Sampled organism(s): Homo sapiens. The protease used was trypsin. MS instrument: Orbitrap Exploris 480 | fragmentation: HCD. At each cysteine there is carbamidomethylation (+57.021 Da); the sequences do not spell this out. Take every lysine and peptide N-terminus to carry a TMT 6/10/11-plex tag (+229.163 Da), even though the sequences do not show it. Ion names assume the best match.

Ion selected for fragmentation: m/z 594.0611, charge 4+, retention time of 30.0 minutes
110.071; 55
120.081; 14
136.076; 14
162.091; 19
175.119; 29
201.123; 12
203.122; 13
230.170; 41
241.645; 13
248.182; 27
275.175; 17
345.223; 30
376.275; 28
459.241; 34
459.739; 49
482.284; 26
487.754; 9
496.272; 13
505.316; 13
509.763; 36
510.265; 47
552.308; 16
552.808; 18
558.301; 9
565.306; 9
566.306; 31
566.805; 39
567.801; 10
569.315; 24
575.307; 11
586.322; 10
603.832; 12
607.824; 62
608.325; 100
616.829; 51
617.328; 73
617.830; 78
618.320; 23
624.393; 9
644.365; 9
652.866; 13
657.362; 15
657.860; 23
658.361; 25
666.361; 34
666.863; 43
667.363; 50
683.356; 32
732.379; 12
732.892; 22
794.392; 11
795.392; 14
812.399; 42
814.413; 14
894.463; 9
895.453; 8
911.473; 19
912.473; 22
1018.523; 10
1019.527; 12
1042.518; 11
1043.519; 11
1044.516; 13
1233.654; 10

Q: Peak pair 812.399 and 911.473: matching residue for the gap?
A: The match is valine (V): gap 99.074, residue mass 99.068.

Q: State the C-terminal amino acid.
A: Arginine (R)

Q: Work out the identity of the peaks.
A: 175.119 [y1], 345.223 [y3], 482.284 [y4], 241.645 [y4++], 569.315 [y5], 683.356 [y6], 812.399 [y7], 911.473 [y8], 1042.518 [y9], 459.241 [b6++], 1018.523 [b7], 509.763 [b7++], 566.306 [b8++], 616.829 [b9++], 666.361 [b10++], 1043.519 [b17++], 794.392 [y7-H2O], 607.824 [b9-H2O++], 608.325 [b9-NH3++], 657.362 [b10-H2O++], 657.860 [b10-NH3++], 201.123 [internal TV], 110.071 [imm(H)], 230.170 [tag ion], 566.805 [b8++ M+1], 617.328 [b9++ M+1], 617.830 [b9++ M+2], 658.361 [b10-NH3++ M+1], 666.863 [b10++ M+1], 667.363 [b10++ M+2], 1019.527 [b7 M+1]

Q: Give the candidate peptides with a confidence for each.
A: MRPSTDTITVMVENSHGLR
Posterior probability: 0.99

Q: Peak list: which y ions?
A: y1, y3, y4, y5, y6, y7, y8 and y9.

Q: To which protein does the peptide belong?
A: Complement C4-A (C4A, P0C0L4), residues 167 to 185; the same sequence is also encoded elsewhere (other genes: 1).

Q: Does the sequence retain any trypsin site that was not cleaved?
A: None were missed.